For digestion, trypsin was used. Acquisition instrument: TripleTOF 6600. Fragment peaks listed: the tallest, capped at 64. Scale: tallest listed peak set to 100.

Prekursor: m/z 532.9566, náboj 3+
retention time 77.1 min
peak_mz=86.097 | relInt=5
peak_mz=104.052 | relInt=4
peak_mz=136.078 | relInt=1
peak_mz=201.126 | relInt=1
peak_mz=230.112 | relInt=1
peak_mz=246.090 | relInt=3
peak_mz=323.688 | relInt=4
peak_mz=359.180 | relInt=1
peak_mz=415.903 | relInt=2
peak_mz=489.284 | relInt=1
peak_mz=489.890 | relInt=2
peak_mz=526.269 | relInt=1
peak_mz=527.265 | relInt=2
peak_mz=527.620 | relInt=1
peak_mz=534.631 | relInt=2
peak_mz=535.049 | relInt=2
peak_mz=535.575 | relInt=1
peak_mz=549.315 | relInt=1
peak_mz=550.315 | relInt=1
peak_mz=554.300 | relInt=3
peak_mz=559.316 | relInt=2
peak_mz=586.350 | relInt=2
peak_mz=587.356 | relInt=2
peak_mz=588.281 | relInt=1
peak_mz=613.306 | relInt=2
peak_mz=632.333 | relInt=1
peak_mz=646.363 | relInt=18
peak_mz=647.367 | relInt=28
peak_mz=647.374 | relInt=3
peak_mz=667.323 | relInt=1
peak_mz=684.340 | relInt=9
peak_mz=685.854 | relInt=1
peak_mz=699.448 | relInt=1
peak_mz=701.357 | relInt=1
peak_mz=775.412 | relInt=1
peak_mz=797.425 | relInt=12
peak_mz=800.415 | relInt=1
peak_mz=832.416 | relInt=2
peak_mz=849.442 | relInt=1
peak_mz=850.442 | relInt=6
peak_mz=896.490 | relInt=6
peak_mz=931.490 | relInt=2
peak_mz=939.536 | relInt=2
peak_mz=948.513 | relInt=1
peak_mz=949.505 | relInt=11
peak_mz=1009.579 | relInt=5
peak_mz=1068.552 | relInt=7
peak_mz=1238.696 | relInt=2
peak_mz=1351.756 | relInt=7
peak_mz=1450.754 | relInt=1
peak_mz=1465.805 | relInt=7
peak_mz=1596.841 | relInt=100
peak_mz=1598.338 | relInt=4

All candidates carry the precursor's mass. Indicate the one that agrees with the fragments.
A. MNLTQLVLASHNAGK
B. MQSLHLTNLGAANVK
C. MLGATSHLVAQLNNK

A
Matched b and y ions: 14 for A, 3 for B and 2 for C.

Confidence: 99%
Ion assignments: 1596.84: p, 797.43: y8, 684.34: y7, 1465.81: y14, 1351.76: y13, 896.49: y9, 86.10: L/I immonium, 1009.58: y10, 104.05: M immonium, 246.09: b2, 613.31: y6, 1238.70: y12, 1450.75: b14, 701.36: b6, 667.32: y7-NH3, 526.27: y5, 359.18: b3, 588.28: b5